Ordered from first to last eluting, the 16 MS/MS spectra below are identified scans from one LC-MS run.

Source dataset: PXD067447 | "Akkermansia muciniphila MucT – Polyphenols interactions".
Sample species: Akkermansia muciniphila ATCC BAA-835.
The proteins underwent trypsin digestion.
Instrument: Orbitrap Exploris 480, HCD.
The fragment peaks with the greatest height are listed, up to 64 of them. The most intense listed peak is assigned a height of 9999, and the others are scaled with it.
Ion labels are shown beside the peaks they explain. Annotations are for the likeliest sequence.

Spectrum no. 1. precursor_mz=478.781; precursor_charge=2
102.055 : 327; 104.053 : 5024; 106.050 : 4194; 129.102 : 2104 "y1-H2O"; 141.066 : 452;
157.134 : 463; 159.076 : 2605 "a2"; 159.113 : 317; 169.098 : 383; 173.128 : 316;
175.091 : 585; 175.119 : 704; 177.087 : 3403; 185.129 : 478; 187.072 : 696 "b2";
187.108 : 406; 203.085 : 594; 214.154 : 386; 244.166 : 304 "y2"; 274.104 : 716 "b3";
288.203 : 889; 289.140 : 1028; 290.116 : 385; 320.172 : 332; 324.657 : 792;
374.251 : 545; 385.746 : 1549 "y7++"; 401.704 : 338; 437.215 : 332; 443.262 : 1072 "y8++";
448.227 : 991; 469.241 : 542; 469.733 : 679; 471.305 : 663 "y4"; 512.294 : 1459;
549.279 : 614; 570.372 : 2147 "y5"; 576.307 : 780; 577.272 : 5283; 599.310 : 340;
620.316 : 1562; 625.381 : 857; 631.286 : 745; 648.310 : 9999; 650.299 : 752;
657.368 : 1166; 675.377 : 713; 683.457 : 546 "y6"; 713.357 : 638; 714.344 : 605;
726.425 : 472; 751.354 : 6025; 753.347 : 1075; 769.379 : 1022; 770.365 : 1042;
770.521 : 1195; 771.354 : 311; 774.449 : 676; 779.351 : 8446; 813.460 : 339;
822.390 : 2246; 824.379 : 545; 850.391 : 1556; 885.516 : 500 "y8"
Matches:
1) ADSIVRAPK (90%)
Share of listed intensity explained: 15%
Bond coverage: 6 of 8
Stretches of unproven order: R6-A7, P8-K9
Looks chimeric with: RYQEAMAS, charge 2, m/z 478.22; its peaks: y1 106.05, y2 177.09, b2 320.17, b4 577.27, b5 648.31, b6 779.35, b7 850.39

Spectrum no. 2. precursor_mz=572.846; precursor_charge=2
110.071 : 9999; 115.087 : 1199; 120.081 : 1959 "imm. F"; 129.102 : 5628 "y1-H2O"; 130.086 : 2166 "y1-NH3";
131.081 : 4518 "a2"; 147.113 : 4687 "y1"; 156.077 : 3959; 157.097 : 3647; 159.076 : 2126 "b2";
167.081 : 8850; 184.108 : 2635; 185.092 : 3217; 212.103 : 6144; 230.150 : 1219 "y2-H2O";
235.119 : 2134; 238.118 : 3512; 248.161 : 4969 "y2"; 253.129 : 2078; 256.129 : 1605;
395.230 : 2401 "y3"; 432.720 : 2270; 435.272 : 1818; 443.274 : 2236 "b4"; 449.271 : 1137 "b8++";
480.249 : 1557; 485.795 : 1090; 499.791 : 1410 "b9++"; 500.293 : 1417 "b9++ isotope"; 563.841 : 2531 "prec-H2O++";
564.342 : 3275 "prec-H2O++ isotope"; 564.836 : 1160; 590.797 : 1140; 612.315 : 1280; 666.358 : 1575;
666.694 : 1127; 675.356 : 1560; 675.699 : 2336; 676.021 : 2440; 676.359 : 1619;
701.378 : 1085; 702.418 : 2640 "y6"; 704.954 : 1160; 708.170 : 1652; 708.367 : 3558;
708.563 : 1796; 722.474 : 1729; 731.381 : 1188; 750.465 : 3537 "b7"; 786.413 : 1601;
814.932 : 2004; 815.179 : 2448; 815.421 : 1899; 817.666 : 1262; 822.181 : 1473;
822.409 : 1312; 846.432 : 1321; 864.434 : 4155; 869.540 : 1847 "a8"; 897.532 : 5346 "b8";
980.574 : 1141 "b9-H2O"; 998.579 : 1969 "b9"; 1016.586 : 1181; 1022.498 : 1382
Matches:
1) TGKRPPIFTK (99%)
Share of listed intensity explained: 36%
Bond coverage: 5 of 9
Stretches of unproven order: T1-G2, K3-R4, P5-I7

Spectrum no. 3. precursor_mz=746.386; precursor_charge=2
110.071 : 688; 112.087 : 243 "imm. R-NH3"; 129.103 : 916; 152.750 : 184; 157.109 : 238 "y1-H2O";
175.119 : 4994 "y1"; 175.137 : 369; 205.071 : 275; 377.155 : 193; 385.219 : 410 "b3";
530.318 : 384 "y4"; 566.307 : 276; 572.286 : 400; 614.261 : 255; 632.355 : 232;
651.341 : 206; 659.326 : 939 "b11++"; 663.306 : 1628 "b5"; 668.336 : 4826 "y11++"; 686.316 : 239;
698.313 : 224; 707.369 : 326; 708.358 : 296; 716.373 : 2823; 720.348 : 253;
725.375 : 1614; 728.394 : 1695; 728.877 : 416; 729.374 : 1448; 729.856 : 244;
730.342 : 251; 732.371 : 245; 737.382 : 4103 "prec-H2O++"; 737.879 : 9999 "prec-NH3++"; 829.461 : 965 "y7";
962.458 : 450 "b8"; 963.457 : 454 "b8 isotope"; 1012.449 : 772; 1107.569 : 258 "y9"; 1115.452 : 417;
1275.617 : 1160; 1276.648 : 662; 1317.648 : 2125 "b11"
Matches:
1) RVEYDVAEAQRR (90%)
Share of listed intensity explained: 65%
Bond coverage: 5 of 11
Stretches of unproven order: V2-E3, Y4-D5, V6-E8, A9-R11

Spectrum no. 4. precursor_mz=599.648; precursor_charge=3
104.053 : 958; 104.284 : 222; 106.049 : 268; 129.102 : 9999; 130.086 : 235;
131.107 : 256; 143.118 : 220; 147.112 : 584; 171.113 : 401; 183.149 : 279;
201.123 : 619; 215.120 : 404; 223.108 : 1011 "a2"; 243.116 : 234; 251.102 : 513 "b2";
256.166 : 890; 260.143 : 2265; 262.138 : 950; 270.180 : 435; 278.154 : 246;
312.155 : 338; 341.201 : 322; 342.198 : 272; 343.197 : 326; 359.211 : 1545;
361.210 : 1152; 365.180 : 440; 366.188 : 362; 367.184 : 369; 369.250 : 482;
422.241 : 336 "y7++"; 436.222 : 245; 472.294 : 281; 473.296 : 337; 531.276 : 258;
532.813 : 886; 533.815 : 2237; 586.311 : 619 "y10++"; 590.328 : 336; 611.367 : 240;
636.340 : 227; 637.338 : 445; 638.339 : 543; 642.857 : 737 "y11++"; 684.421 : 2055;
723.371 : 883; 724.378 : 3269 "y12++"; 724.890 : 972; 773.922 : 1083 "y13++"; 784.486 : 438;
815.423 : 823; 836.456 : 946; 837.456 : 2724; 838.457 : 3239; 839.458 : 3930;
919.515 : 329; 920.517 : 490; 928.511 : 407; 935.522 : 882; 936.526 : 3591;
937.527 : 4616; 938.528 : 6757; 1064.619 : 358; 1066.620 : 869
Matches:
1) SYVYIVNDQGVVERR (90%)
Share of listed intensity explained: 10%
Bond coverage: 5 of 14
Stretches of unproven order: S1-Y2, V6-D8, Q9-R15
Looks chimeric with: AVVLGLNPSAEK, charge 2, m/z 599.35; its peaks: y1 147.11, b2 171.11, b3 270.18, y5 531.28, y8 815.42, y9 928.51

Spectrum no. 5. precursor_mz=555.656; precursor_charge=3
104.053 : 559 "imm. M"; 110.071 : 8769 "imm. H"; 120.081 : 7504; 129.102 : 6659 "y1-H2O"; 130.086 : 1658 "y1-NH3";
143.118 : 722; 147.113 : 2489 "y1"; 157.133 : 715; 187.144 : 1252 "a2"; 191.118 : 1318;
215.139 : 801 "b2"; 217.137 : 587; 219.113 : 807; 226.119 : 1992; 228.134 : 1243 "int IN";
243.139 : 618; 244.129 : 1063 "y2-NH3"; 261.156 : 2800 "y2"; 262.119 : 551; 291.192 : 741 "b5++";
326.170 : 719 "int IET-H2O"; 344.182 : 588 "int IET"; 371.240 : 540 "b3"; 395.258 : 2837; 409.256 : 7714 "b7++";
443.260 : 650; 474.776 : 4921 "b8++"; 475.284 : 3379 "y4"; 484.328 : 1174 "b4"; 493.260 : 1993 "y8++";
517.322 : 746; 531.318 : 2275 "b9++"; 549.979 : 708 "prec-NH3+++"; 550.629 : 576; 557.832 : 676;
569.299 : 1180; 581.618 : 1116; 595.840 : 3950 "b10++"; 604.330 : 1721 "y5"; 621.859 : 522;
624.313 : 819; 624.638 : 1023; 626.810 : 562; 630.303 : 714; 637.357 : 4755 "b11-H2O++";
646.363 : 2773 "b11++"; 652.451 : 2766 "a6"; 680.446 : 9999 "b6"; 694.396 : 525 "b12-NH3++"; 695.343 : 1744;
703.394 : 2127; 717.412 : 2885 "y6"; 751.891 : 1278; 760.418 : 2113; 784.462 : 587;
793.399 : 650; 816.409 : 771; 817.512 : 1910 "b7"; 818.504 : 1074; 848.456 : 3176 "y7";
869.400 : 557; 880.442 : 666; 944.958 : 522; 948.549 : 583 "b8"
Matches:
1) TIRIPVHMIETINK (99%)
Share of listed intensity explained: 69%
Bond coverage: 12 of 13
Stretches of unproven order: T1-I2

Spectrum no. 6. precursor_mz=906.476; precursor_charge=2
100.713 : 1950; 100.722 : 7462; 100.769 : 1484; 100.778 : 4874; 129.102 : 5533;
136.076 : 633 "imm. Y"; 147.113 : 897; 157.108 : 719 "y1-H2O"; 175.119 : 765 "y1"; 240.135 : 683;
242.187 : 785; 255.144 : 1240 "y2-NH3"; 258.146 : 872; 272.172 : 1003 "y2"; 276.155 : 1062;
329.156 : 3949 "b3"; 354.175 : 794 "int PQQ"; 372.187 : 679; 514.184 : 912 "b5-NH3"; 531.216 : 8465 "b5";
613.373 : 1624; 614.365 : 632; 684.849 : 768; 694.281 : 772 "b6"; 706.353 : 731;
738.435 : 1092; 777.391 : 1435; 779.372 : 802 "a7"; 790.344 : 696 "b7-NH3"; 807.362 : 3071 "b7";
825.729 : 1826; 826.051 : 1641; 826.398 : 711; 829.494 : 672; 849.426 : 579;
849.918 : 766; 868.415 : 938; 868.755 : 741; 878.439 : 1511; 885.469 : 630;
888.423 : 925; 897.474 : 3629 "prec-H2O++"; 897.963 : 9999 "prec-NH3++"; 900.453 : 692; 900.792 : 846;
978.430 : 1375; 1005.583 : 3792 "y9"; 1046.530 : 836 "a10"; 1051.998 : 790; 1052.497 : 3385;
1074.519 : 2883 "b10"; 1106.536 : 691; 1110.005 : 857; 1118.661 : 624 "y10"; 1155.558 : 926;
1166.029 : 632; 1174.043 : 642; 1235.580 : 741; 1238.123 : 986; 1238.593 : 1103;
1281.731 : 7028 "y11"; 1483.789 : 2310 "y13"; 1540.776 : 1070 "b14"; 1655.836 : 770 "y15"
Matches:
1) RGDSDYIPGLPQQIPR (99%)
Share of listed intensity explained: 50%
Bond coverage: 8 of 15
Stretches of unproven order: G2-D3, S4-D5, P8-L10, P11-I14

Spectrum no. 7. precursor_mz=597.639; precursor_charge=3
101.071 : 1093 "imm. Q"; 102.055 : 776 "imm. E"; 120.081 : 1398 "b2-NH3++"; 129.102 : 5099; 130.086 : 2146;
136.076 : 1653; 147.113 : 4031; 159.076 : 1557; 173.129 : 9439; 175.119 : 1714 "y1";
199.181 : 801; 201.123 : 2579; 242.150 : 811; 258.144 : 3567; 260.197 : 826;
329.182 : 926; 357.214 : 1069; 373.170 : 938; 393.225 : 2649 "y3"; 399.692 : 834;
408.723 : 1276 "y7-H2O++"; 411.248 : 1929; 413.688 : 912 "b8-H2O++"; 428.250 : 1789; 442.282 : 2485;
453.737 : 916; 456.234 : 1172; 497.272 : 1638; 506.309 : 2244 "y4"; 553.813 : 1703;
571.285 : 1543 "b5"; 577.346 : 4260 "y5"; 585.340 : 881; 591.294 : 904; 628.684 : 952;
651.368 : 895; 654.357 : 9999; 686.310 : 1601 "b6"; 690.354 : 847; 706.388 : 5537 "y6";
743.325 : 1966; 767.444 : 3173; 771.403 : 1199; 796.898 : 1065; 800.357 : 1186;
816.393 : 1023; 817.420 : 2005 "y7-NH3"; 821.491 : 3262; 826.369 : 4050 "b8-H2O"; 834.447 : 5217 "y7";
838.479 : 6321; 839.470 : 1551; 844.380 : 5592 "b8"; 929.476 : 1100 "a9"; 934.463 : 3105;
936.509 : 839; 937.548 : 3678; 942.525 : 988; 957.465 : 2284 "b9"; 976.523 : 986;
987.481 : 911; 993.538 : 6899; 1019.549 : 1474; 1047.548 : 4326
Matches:
1) RVDAEDGTLQEAIAFR (99%)
Share of listed intensity explained: 30%
Bond coverage: 9 of 15
Stretches of unproven order: R1-E5, G7-T8, A14-F15
Looks chimeric with: SLGDIREYLK, charge 2, m/z 597.33; its peaks: y1 147.11, b2 201.12, b3 258.14, y2 260.20, b4 373.17, b7 771.40, y6 821.49, b8 934.46, y7 936.51, y8 993.54, b9 1047.55

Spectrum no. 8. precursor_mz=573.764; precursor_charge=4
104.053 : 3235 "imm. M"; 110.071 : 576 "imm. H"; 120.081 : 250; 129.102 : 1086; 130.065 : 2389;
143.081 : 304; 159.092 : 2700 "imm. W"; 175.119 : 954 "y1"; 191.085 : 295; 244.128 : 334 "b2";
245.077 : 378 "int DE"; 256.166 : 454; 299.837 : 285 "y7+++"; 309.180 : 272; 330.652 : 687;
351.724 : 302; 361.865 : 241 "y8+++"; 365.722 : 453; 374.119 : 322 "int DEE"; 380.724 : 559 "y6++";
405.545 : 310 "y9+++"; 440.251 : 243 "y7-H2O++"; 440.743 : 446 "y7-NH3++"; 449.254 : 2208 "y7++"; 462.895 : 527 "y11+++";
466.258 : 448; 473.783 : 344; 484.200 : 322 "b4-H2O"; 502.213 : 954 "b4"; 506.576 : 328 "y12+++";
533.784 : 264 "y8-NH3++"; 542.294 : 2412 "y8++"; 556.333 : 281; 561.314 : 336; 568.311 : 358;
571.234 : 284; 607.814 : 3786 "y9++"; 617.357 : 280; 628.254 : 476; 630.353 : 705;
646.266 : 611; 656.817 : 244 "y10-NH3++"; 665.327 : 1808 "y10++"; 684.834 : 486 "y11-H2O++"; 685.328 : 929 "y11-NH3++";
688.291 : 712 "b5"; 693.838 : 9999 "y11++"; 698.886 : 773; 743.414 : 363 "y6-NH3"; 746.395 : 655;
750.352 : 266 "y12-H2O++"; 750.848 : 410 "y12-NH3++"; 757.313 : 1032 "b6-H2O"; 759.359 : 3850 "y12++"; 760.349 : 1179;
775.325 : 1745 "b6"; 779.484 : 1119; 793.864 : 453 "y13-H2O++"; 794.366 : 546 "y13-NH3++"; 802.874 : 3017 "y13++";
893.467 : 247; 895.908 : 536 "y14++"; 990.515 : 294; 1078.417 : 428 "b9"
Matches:
1) KDEEWSMGDMWHTLTNRR (99%)
Share of listed intensity explained: 76%
Bond coverage: 11 of 17
Stretches of unproven order: K1-D2, T13-R17

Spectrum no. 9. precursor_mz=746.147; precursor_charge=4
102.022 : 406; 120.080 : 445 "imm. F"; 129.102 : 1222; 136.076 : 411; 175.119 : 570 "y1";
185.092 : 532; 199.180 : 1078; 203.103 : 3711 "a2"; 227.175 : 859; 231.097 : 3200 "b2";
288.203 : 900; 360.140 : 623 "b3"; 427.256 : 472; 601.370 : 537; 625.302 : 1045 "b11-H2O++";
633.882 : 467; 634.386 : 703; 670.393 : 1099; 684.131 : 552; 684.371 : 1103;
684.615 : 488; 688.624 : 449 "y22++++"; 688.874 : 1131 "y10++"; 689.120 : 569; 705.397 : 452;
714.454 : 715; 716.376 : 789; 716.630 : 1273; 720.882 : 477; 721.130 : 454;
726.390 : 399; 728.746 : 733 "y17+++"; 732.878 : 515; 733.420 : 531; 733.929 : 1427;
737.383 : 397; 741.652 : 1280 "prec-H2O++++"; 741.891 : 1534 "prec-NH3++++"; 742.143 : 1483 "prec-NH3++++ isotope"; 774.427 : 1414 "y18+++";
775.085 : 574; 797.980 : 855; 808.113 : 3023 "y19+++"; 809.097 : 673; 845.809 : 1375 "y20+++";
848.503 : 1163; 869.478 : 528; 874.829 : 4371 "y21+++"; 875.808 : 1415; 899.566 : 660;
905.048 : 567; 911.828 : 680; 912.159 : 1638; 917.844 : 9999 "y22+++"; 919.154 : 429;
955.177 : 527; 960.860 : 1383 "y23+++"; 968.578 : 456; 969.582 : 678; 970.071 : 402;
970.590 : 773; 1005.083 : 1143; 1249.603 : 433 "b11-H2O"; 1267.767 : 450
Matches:
1) TEESLTHAIERIPQLRKEFWENVR (90%)
Share of listed intensity explained: 54%
Bond coverage: 9 of 23
Stretches of unproven order: A8-Q14, L15-V23
Looks chimeric with: LLAELTKGAAPAQAGKLLAELR, charge 3, m/z 745.45; its peaks: b2 227.18, y2 288.20, b4 427.26, y5 601.37, y6 714.45, b10 968.58

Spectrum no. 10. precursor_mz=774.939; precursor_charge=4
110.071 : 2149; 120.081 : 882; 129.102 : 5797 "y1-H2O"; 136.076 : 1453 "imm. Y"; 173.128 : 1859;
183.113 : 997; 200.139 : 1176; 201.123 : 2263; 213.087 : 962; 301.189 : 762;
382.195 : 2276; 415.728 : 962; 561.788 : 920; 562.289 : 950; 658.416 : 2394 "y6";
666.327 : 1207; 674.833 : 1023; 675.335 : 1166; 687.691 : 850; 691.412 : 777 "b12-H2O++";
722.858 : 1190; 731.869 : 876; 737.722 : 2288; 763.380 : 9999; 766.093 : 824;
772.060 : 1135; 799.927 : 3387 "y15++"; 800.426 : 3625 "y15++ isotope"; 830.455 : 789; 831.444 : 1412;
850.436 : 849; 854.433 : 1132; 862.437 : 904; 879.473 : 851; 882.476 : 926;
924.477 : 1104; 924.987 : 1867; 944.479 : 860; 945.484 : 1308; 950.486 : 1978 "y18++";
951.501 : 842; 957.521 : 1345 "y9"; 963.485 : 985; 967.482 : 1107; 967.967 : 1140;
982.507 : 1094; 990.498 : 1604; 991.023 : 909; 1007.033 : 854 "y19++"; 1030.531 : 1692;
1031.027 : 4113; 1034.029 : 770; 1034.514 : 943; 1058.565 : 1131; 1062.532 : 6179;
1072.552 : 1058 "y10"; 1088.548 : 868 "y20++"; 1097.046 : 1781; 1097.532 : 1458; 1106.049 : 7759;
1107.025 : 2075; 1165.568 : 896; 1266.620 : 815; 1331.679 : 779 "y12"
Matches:
1) ELKPVKLIYISDVPGIMKDPSDPSTLIK (90%)
Share of listed intensity explained: 22%
Bond coverage: 8 of 27
Stretches of unproven order: E1-I8, S11-V13, P14-I16, M17-K18, P20-D22, P23-K28

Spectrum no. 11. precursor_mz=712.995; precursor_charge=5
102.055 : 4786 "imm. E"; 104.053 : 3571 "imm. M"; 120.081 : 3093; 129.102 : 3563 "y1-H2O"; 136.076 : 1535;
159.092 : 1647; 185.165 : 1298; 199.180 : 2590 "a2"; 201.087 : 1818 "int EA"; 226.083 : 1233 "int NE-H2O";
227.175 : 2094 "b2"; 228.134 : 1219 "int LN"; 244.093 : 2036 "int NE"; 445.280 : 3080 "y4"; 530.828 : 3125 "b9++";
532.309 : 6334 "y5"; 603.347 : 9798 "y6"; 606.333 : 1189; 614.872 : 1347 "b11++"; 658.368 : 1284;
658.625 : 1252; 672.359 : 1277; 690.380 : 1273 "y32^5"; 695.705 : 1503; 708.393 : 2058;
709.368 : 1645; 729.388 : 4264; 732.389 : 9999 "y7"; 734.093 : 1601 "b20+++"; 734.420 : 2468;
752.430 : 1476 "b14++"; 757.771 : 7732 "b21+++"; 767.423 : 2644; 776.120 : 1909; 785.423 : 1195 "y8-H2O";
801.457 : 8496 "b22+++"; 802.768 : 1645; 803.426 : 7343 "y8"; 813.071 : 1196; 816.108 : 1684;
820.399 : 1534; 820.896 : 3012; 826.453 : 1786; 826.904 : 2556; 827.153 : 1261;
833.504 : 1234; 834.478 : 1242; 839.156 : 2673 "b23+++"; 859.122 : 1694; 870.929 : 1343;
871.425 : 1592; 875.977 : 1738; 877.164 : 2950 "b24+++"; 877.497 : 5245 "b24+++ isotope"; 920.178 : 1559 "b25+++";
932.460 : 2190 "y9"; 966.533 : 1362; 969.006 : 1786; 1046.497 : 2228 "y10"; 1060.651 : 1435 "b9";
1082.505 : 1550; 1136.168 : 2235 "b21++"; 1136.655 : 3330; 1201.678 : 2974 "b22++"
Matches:
1) LLLKLDHLNPAGSMKDRIALAMINEAEASGQLK (90%)
Share of listed intensity explained: 64%
Bond coverage: 15 of 32
Stretches of unproven order: L3-N9, P10-A11, G12-M14, K15-L20, G30-K33

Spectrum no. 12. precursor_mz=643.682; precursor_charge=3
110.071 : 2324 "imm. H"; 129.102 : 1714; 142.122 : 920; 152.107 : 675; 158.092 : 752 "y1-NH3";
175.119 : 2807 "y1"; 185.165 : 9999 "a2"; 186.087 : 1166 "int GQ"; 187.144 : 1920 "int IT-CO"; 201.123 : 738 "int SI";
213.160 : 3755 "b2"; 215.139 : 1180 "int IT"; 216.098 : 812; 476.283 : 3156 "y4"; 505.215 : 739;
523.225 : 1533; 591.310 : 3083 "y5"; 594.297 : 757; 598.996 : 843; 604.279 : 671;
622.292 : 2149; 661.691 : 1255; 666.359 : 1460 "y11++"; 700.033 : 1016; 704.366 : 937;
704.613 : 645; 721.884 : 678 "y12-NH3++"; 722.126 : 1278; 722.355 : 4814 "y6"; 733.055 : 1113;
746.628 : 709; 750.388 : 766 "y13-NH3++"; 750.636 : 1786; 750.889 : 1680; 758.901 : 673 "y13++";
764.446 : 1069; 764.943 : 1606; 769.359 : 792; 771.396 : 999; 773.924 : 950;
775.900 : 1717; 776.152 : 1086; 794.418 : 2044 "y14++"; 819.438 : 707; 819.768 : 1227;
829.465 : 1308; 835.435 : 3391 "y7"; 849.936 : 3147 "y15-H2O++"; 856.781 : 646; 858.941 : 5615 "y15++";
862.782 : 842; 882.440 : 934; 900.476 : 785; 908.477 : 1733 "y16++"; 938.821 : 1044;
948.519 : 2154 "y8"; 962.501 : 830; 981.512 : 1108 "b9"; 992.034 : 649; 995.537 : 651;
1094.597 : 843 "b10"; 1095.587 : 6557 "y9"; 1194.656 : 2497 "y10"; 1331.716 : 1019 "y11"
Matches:
1) LVEAGQHVFLLMDSITR (99%)
Share of listed intensity explained: 64%
Bond coverage: 13 of 16
Stretches of unproven order: G5-Q6, S14-T16

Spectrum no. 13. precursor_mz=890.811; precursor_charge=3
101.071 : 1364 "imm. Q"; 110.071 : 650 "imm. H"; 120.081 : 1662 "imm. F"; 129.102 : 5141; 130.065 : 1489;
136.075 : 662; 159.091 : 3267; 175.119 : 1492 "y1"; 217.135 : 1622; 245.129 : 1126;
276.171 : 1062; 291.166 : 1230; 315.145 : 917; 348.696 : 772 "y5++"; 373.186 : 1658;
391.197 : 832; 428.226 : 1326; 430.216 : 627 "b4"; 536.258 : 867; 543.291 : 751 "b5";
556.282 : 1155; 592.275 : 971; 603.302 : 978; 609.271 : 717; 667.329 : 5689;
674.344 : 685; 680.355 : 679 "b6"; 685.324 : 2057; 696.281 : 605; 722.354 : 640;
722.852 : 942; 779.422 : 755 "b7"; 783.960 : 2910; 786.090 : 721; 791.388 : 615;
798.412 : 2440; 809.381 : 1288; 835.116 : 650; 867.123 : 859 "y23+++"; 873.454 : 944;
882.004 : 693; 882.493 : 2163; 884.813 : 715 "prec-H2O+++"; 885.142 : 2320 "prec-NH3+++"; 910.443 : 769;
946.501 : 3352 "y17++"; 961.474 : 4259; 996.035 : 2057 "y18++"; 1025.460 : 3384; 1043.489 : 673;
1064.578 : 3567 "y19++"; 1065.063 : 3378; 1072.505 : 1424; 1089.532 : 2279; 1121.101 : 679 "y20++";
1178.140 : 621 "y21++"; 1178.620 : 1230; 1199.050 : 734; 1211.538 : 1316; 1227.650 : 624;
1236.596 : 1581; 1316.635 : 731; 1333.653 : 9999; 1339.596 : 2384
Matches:
1) APFNLHVLAQEAALAALEDREHVR (90%)
Share of listed intensity explained: 22%
Bond coverage: 8 of 23
Stretches of unproven order: P2-F3, L8-D19, R20-V23

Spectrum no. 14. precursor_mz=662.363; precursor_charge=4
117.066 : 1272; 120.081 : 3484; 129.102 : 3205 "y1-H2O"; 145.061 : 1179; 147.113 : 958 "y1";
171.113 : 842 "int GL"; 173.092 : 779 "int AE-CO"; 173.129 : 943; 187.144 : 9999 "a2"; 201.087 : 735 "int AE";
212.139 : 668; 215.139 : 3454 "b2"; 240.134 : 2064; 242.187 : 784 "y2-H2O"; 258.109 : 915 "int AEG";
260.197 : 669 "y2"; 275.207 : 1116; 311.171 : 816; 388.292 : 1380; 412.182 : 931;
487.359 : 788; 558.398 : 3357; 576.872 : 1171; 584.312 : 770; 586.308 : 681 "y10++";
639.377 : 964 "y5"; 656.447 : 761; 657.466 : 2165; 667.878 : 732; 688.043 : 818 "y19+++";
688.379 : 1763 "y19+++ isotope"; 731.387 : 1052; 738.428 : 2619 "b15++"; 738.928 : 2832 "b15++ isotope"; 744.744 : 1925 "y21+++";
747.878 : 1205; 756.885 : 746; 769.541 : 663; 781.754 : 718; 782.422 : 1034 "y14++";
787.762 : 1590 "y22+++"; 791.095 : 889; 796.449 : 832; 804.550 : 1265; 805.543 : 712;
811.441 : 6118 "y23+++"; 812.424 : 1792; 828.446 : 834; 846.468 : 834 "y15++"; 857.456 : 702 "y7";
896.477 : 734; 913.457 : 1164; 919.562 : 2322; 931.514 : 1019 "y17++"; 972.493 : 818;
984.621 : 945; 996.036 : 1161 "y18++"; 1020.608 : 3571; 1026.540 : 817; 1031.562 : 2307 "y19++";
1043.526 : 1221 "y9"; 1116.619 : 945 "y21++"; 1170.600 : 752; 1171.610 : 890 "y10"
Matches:
1) TLAEGLAEAVKHAAIKDASMLHELK (99%)
Share of listed intensity explained: 53%
Bond coverage: 14 of 24
Stretches of unproven order: T1-L2, G5-L6, A9-V10, H12-I15, D17-A18, S19-M20, L21-E23

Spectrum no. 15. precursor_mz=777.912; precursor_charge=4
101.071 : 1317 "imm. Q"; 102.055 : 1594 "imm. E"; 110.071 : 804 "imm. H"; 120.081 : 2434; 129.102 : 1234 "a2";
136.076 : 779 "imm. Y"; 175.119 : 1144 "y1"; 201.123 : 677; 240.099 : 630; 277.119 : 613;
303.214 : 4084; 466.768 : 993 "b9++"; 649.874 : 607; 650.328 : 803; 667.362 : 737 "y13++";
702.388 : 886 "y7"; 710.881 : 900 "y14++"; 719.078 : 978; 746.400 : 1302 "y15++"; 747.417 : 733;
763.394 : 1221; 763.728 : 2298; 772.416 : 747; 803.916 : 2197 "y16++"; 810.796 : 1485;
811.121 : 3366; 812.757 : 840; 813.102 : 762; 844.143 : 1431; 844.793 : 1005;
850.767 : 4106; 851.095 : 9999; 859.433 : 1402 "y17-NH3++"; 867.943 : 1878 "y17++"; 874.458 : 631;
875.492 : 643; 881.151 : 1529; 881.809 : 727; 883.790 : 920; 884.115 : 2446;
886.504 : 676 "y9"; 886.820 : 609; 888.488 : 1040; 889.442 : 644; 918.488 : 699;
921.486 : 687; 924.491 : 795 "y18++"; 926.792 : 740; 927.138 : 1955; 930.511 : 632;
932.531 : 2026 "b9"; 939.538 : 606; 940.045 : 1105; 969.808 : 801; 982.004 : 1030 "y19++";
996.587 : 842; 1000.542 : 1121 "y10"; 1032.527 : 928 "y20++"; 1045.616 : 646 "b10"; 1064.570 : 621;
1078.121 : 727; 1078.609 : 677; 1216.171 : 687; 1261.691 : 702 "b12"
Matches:
1) VGLHLINANITDIQDASGYINALGKEAAAR (90%)
Share of listed intensity explained: 30%
Bond coverage: 13 of 29
Stretches of unproven order: V1-N9, G18-I20, A22-L23, G24-A29

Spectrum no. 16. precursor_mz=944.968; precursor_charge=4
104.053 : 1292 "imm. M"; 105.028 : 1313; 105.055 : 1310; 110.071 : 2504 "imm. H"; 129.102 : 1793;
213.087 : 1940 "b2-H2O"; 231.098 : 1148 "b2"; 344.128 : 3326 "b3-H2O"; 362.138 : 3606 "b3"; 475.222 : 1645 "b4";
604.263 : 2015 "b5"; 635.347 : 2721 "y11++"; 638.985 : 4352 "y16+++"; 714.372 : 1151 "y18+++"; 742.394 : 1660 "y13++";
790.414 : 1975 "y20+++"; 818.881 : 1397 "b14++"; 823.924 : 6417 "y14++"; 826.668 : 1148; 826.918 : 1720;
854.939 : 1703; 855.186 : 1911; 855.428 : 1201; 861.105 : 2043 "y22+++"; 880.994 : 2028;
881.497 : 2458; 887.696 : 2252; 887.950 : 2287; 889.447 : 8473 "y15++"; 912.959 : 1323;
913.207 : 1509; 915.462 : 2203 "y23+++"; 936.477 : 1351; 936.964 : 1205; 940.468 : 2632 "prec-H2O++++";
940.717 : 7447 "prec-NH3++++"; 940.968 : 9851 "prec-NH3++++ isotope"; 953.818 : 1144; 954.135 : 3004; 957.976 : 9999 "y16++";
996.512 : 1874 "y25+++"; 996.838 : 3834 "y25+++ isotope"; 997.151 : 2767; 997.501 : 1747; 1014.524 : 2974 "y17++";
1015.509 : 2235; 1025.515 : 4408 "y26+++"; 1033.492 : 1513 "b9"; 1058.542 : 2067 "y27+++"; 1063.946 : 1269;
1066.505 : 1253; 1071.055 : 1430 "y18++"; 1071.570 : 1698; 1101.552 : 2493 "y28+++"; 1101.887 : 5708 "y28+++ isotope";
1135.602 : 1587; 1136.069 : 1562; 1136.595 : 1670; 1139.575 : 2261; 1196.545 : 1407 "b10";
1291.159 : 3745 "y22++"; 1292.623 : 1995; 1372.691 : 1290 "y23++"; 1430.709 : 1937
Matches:
1) ETMIEVSKDYPDVELLHMYVDNAAMQLVRNPR (99%)
Share of listed intensity explained: 68%
Bond coverage: 16 of 31
Stretches of unproven order: E1-T2, K8-D9, P11-D12, V13-E14, V20-D21, N22-R32